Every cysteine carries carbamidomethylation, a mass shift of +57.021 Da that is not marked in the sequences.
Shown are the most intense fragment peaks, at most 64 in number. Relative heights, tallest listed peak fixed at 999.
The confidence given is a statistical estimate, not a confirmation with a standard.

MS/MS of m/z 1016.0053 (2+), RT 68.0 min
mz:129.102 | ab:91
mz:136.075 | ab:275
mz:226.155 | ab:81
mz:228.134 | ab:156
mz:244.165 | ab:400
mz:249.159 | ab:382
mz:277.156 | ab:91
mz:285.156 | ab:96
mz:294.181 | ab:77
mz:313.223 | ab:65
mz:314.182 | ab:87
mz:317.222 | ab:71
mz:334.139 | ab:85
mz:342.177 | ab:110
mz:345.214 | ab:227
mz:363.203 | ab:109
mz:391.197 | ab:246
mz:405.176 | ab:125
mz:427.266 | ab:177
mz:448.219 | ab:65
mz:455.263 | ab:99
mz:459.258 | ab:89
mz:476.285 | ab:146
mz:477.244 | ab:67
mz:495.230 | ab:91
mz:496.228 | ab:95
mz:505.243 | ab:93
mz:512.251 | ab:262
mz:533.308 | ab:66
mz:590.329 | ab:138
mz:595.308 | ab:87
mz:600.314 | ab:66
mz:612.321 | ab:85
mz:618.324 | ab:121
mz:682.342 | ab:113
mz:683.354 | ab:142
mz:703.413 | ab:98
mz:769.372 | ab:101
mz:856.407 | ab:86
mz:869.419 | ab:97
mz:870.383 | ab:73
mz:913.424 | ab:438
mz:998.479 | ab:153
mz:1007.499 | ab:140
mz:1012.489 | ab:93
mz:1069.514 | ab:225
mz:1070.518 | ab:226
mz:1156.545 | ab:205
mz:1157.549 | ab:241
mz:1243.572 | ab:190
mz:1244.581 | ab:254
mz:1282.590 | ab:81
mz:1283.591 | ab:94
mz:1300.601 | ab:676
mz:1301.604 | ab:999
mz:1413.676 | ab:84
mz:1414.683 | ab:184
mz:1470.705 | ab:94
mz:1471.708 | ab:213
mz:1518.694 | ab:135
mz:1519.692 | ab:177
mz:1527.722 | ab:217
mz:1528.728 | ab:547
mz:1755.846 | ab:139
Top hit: YIGGLGGIGSSGVGSSSSYTPK
P(correct): 0.99
Mods: none
Monoisotopic mass: 2029.9956 Da
Share of listed intensity explained: 65%
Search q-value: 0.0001
Measured neutral mass: 2029.996 Da
Residues the ladder does not order: Y1-I2, S18-Y19, P21-K22
Peak assignments:
- 129.102: y1-H2O
- 136.075: Y immonium
- 226.155: y2-H2O
- 228.134: int. IGG
- 244.165: y2
- 249.159: a2
- 277.156: b2
- 285.156: int. GGLG
- 345.214: y3
- 363.203: a4
- 391.197: b4
- 590.329: a7
- 595.308: y5
- 600.314: b7-H2O
- 618.324: b7
- 682.342: y6
- 769.372: y7
- 856.407: y8
- 869.419: y20-NH3++
- 913.424: y9
- 1007.499: p-NH3++
- 1012.489: y10
- 1069.514: y11
- 1070.518: y11 iso1
- 1156.545: y12
- 1157.549: y12 iso1
- 1243.572: y13
- 1244.581: y13 iso1
- 1282.590: y14-H2O
- 1283.591: y14-H2O iso1
- 1300.601: y14
- 1301.604: y14 iso1
- 1413.676: y15
- 1470.705: y16
- 1527.722: y17

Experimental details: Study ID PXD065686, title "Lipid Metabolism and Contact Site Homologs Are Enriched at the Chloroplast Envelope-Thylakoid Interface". Derived from Lathyrus oleraceus. Experimental condition: material: chloroplast membrane fraction; extract: sucrose gradient membrane fraction, in-gel tryptic digest. Protease: trypsin. MS instrument: Orbitrap Eclipse.